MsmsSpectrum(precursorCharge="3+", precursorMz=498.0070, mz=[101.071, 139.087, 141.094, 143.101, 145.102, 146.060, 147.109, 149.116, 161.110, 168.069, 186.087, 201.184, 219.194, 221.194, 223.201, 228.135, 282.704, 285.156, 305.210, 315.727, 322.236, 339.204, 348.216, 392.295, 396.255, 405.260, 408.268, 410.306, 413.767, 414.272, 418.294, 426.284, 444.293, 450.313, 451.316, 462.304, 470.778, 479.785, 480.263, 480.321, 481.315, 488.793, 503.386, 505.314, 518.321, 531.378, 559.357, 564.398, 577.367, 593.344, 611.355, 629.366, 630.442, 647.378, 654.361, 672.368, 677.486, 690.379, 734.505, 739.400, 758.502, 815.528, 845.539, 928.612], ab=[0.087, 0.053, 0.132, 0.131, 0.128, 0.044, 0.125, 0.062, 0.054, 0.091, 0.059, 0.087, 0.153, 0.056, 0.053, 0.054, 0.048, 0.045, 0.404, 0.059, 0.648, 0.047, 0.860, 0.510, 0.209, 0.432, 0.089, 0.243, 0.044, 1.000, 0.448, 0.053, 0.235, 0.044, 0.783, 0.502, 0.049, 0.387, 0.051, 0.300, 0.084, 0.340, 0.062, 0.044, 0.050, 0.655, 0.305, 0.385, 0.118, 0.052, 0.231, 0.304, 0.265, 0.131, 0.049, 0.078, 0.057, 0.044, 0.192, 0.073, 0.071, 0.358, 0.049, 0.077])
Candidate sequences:
* (+304.21)-LIVQGLIK(+304.21) (99%)
Modified residues: an iTRAQ 8-plex tag on the N-terminus and an iTRAQ 8-plex tag on K8; Molecular formula: C56[13C]14H126N16[15N]2O16; Error: -1.2 ppm; Share of listed intensity explained: 31%; Precursor neutral mass: 1490.999 Da; Order not fixed by the main ion series: none
Fragment matches:
451.316  y1+
564.398  y2+
282.704  y2++
677.486  y3+
734.505  y4+
481.315  y6++
418.294  b1+
531.378  b2+
630.442  b3+
758.502  b4+
815.528  b5+
928.612  b6+
845.539  y5-NH3+
503.386  a2+
285.156  int(VQG)
101.071  imm. Q
305.210  intact tag

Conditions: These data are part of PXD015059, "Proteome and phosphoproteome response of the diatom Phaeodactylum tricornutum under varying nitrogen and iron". organism=Phaeodactylum tricornutum. Sample conditions: material: cells. The proteins had been digested by trypsin. Acquisition instrument: LTQ Orbitrap Velos.